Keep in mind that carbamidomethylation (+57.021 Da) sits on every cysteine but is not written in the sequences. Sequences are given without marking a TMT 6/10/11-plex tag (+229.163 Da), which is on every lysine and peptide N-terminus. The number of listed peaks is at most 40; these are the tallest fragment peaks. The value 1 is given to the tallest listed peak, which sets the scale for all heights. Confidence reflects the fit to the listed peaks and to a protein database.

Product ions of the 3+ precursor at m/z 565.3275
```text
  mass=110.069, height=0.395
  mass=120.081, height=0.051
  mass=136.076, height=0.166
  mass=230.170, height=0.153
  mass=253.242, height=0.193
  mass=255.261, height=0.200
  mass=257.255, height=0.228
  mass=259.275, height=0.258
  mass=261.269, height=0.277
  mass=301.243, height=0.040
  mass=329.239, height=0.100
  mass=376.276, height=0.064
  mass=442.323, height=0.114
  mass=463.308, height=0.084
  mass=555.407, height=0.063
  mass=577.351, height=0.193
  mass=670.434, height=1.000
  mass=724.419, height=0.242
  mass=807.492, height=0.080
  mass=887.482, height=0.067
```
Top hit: VIIDHYFNSK [0.99]
Chemical formula: C74[13C]8H126N16[15N]2O20
Calculated monoisotopic mass: 1692.9605 Da
Precursor mass error: +0.1 ppm
Intensity explained: 71%
Species: Mytilus galloprovincialis
Neutral mass: 1692.961 Da
Assignments:
- imm H, 110.069
- imm F, 120.081
- imm Y, 136.076
- cleaved tag, 230.170
- a1, 301.243
- b1, 329.239
- y1, 376.276
- b2, 442.323
- y2, 463.308
- b3, 555.407
- y3, 577.351
- b4, 670.434
- y4, 724.419
- b5, 807.492
- y5, 887.482

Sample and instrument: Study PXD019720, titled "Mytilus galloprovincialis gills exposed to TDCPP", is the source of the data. Species of origin: Mytilus galloprovincialis. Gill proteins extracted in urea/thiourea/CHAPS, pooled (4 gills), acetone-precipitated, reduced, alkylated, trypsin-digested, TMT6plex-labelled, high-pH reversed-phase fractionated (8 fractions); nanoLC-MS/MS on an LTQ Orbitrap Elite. Sample details: run type: fraction series; material: gills; mixed conditions: control, solvent control (acetone) and TDCPP 10 µg/L at 7 and 28 days; extract: high pH reversed-phase peptide fraction; fraction: fraction 7. Peptides were generated by digestion with trypsin. These spectra were measured on LTQ Orbitrap Elite.